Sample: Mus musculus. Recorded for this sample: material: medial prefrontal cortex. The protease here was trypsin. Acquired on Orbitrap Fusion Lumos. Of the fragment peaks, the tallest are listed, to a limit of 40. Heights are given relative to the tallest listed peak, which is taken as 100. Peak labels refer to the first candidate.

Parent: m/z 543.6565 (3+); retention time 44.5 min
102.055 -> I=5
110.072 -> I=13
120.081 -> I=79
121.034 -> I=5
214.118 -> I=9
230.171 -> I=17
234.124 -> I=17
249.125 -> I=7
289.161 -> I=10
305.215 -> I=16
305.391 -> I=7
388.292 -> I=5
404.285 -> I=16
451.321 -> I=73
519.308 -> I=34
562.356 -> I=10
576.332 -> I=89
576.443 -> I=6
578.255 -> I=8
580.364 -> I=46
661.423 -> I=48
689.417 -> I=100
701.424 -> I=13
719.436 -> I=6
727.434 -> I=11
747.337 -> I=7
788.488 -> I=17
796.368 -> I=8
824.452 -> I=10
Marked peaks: {"102.055": "Imm-E", "120.081": "Imm-F", "214.118": "internal VN", "305.215": "whole tag", "404.285": "b1", "451.321": "y1", "519.308": "b2", "562.356": "y2-H2O", "576.332": "b3", "580.364": "y2", "661.423": "a4", "689.417": "b4", "727.434": "y3", "788.488": "b5", "824.452": "y4-NH3"}
Putative IDs:
1. [TMTpro]-VDGLVNFEK[TMTpro] [99%]
Monoisotopic mass: 1627.9431 Da; Mass error: +2.8 ppm; Backbone bonds with an ion: 8 of 8